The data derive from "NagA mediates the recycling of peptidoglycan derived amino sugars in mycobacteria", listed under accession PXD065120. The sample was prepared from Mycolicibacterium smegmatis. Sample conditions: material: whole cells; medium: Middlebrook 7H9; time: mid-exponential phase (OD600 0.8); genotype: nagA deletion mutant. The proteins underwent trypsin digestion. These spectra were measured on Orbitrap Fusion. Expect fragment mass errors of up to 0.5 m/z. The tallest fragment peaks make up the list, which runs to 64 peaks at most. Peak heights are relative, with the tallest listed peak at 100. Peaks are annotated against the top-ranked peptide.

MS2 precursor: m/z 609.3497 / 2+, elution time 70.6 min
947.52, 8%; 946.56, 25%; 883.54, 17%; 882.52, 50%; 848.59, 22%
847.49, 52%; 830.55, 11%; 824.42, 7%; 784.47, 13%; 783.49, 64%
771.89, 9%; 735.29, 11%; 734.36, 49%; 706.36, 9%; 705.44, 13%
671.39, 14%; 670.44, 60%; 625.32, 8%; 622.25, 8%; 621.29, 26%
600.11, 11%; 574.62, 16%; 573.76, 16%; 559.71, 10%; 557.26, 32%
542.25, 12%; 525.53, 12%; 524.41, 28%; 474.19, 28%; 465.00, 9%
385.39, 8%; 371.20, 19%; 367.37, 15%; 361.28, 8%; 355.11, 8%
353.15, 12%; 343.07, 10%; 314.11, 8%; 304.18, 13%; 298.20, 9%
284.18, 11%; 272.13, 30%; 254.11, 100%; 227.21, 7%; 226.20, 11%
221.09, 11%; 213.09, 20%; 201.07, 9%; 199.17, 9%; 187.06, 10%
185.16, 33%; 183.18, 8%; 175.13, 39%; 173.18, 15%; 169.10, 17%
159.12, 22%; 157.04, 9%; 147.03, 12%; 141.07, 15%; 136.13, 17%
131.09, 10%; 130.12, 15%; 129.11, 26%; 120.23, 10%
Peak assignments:
ion	m/z
b2-18	141.07
y1-18	157.04
b2	159.12
y1	175.13
b3-18	254.11
b3	272.13
y2	304.18
b4-18	353.15
b4	371.20
y4	474.19
y5	621.29
y5 13C	622.25
y6	734.36
y6 13C	735.29
y7	847.49
y7 13C	848.59
y8	946.56
y8 13C	947.52
Possible peptides:
1) GTIVLLM(ox)AVER [99%]
Mods: oxidation on M7; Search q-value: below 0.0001; Protein: Multifunctional enzyme siroheme synthase Cysg (cysG, I7G8X9); Position in protein: 327-337; Residues whose order the peaks leave open: G1-T2, A8-V9